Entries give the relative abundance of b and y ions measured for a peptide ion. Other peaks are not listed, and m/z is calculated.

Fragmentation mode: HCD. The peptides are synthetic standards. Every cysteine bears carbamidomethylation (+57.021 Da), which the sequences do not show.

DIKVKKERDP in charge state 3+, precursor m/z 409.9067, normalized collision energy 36
116.071=100.0 y1
231.098=33.7 y2
386.719=94.7 y6^2
436.253=65.6 y7^2
500.301=87.0 y8^2
644.336=56.5 y5
772.431=85.3 y6
871.500=24.7 y7

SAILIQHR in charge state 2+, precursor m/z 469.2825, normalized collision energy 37
159.076=25.0 b2
175.119=40.7 y1
272.160=32.8 b3
277.164=4.1 y4^2
312.178=17.3 y2
333.706=7.9 y5^2
385.245=4.3 b4
390.248=2.0 y6^2
425.767=0.5 y7^2
440.236=45.3 y3
553.320=87.6 y4
666.405=100.0 y5
779.489=25.1 y6
850.526=1.3 y7

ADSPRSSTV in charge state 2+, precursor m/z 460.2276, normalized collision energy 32
118.086=34.6 y1
187.071=52.1 b2
219.134=18.4 y2
274.103=6.8 b3
306.166=2.1 y3
323.680=6.5 y6^2
367.196=3.5 y7^2
549.299=8.7 y5
614.289=3.1 b6
646.352=83.4 y6
701.321=13.1 b7
733.384=100.0 y7
802.369=20.4 b8
848.411=34.5 y8

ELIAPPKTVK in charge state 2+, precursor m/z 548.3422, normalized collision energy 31
147.113=5.5 y1
243.134=46.3 b2
246.181=0.8 y2
335.218=23.5 y6^2
347.229=2.2 y3
356.218=15.9 b3
370.737=7.2 y7^2
427.279=7.1 y8^2
475.324=1.3 y4
483.821=2.4 y9^2
572.377=12.1 y5
669.429=100.0 y6
740.466=56.8 y7
850.503=0.4 b8
853.551=24.7 y8
949.572=1.1 b9
966.635=0.3 y9